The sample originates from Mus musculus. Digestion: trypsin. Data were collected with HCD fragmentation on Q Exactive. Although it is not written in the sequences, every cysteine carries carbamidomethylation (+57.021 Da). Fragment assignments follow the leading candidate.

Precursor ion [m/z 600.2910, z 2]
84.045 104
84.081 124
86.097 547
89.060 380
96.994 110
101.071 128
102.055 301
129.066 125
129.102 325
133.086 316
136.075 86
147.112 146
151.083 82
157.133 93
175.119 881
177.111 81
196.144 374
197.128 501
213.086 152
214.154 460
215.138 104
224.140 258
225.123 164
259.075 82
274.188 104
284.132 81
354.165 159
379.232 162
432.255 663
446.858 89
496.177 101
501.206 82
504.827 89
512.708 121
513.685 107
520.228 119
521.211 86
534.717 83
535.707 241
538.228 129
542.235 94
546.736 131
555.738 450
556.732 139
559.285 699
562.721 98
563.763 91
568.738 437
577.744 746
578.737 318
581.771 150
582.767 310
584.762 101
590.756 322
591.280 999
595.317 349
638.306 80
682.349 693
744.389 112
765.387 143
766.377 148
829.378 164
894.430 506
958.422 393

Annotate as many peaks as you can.
591.280 (prec-H2O^2+), 175.119 (y1), 682.349 (y6), 432.255 (y4), 86.097 (immonium L/I), 894.430 (y8-CH4SO), 214.154 (a2), 958.422 (y8), 595.317 (y5), 102.055 (immonium E), 224.140 (b2-H2O), 225.123 (b2-NH3), 829.378 (y7), 354.165 (b3-NH3), 765.387 (y7-CH4SO), 101.071 (a1), 84.045 (immonium E-H2O), 274.188 (y2), 136.075 (immonium Y), 501.206 (b4-NH3)

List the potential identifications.
1. QLEM(+15.99)SYGTVR	firm

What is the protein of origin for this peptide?
Glutamate receptor ionotropic, delta-1 (Grid1, Q61627), residues 674 to 683.

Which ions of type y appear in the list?
y1, y2, y4, y5, y6, y7 and y8.

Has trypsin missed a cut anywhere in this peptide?
Count: 0.